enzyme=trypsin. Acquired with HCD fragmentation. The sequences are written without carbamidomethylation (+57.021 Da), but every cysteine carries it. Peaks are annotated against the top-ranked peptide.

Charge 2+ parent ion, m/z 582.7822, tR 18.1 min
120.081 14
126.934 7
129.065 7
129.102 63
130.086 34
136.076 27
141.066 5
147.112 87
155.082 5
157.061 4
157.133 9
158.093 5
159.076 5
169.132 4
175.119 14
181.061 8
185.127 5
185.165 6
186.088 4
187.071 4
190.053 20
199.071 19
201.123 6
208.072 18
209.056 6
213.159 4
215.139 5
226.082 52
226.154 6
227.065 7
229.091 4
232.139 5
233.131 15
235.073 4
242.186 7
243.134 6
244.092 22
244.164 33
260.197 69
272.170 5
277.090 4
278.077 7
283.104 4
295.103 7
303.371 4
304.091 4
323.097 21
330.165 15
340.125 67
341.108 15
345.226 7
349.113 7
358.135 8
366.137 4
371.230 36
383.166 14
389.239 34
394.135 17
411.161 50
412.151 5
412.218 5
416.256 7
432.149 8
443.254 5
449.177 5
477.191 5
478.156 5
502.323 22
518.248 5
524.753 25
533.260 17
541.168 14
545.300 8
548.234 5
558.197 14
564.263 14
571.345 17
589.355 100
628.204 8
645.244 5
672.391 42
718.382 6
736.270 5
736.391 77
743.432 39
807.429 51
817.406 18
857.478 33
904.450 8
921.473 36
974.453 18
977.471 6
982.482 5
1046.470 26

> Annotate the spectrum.
129.102	y1-H2O
130.086	y1-NH3
147.112	y1
158.093	int. NA-CO
186.088	int. NA
201.123	int. SL
215.139	int. LE-CO
226.082	b2-H2O
227.065	b2-NH3
229.091	int. NN
235.073	int. M[+15.9949]S
242.186	y2-H2O
243.134	int. LE
244.092	b2
260.197	y2
330.165	int. SLE
340.125	b3-H2O
341.108	b3-NH3
358.135	b3
371.230	y3-H2O
389.239	y3
411.161	b4-H2O
502.323	y4
558.197	b5-H2O
571.345	y5-H2O
589.355	y5
672.391	y6-CH4SO
718.382	y6-H2O
736.391	y6
743.432	y7-CH4SO
807.429	y7
857.478	y8-CH4SO
904.450	y8-NH3
921.473	y8

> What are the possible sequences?
1) ENNAM[+15.9949]SLELK: very strong

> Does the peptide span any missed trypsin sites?
No.